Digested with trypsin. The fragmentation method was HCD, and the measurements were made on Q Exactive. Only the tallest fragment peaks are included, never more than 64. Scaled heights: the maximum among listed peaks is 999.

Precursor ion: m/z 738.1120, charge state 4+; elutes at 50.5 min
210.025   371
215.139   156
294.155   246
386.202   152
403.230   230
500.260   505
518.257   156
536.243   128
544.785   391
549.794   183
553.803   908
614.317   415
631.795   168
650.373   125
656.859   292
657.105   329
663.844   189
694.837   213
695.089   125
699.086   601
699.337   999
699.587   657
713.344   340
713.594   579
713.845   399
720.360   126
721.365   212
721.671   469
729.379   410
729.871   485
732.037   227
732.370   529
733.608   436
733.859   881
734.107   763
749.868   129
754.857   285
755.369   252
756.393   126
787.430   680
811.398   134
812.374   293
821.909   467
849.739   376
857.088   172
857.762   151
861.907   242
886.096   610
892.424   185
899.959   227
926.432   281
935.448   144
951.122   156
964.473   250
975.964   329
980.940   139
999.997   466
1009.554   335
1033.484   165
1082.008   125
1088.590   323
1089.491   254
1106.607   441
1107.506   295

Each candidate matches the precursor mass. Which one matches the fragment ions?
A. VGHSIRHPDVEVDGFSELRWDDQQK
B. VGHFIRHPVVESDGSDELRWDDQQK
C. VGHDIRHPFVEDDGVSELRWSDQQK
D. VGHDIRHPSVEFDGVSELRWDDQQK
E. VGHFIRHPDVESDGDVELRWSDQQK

(A)
Totals of matched b and y ions: 25 for A, 8 for B, 8 for C, 14 for D and 8 for E.

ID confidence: 99%
Ion assignments: 403.23: y3 | 518.26: y4 | 544.79: y8++ | 754.86: y12++ | 812.37: y13++ | 861.91: y14++ | 926.43: y15++ | 975.96: y16++ | 1033.48: y17++ | 1082.01: y18++ | 721.67: y18+++ | 857.09: y21+++ | 886.10: y22+++ | 699.09: y23++++ | 713.34: y24++++ | 294.16: b3 | 650.37: b6 | 787.43: b7 | 500.26: b9++ | 549.79: b10++ | 614.32: b11++ | 663.84: b12++ | 721.37: b13++ | 749.87: b14++ | 811.40: b21+++ | 849.74: b22+++ | 892.42: b23+++ | 386.20: y3-NH3 | 733.61: precursor-H2O++++ | 733.86: precursor-NH3++++ | 699.34: y23++++ 13C | 699.59: y23++++ 13C2 | 713.59: y24++++ 13C | 713.85: y24++++ 13C2 | 734.11: precursor-NH3++++ 13C